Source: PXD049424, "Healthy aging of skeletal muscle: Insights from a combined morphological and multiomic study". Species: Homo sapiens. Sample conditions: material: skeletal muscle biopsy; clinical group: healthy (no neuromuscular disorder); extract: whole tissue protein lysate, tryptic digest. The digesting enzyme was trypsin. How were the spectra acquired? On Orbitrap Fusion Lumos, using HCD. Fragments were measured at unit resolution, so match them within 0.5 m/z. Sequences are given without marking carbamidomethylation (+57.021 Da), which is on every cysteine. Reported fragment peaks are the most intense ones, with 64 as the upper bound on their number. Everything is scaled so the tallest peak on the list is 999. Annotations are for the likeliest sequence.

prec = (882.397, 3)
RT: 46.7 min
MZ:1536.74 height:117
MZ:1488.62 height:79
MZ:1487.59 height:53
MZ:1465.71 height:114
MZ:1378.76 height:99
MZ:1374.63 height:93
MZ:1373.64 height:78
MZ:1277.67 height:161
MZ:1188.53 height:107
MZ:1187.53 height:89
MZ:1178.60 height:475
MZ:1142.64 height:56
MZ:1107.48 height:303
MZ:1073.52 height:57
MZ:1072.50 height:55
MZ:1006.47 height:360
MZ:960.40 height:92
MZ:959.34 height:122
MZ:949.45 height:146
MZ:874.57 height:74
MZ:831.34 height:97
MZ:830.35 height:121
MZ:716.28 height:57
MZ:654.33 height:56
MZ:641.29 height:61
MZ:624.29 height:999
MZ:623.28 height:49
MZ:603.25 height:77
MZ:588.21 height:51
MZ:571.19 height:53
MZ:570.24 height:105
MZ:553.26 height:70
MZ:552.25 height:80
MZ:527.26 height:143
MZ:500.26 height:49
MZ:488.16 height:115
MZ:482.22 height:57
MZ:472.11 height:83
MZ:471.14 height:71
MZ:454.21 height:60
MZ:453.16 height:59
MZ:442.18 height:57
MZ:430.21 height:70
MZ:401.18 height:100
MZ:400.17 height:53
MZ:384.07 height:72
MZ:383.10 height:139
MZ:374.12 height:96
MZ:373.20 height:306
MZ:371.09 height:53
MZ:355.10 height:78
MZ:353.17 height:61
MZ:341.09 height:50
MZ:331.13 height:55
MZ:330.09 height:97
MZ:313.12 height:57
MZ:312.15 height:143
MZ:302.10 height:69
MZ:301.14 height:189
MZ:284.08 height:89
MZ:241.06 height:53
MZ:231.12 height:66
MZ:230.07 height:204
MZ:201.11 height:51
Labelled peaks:
mz,ion
241.06,b2-18
312.15,b3-18
330.09,b3
355.10,y3-18
373.20,y3
374.12,y3 13C
383.10,b4-18
401.18,b4
471.14,y4-17
472.11,a5 or b10(2+)
482.22,b5-18
488.16,y4
500.26,b5
603.25,y5
654.33,b7-18
716.28,y6
830.35,y7
959.34,y8
960.40,y8 13C
1072.50,y9
1073.52,y20(2+)
1187.53,y10
1373.64,y12
1487.59,y13
Candidate: EEAAVATEAASQNGEDLENLDDPEK (99%)
Modified residues: none; Formula: C107H169N29O49; Monoisotopic mass: 2644.1624 Da; Matched intensity: 30%; Backbone bonds with an ion: 13 of 24; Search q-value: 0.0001; Protein: C->U-editing enzyme APOBEC-2 (APOBEC2, Q9Y235); Residues: 5-29; Order not fixed by the main ion series: E1-A3, A6-Q12, G14-E15, P23-K25